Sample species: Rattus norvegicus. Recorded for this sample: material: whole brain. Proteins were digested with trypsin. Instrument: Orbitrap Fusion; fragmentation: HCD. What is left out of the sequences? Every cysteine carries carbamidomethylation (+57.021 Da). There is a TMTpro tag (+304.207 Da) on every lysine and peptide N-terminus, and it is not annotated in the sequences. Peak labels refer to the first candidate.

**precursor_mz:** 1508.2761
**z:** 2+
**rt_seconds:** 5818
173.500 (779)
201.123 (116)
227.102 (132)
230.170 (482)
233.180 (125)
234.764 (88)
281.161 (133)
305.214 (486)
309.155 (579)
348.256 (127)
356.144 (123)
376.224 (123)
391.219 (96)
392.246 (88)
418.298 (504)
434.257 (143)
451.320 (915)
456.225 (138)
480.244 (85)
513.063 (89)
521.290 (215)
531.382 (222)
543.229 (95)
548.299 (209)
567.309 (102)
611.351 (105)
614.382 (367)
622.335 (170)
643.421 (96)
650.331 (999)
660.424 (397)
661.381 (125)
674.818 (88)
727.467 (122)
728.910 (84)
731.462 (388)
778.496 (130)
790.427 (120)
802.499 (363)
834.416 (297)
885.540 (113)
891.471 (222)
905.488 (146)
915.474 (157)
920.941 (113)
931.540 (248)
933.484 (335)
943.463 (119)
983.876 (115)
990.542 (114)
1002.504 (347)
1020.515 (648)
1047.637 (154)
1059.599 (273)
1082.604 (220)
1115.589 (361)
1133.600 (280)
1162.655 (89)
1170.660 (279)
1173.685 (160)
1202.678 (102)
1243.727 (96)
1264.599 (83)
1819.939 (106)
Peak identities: 451.320 (y1) | 614.382 (y2) | 727.467 (y3) | 1082.604 (y6) | 418.298 (b1) | 531.382 (b2) | 660.424 (b3) | 731.462 (b4) | 802.499 (b5) | 931.540 (b6) | 1059.599 (b7) | 1243.727 (b9) | 356.144 (int PEE) | 305.214 (tag ion)
Call: LLEAAEQLAQTGECDPEEIYK
ID confidence: 0.99
Formula: C119[13C]14H213N27[15N]4O45S
Calculated mass: 3014.5404 Da
Error: -0.9 ppm
Source protein: Kalirin (Kalrn, P97924)
Neutral mass: 3014.538 Da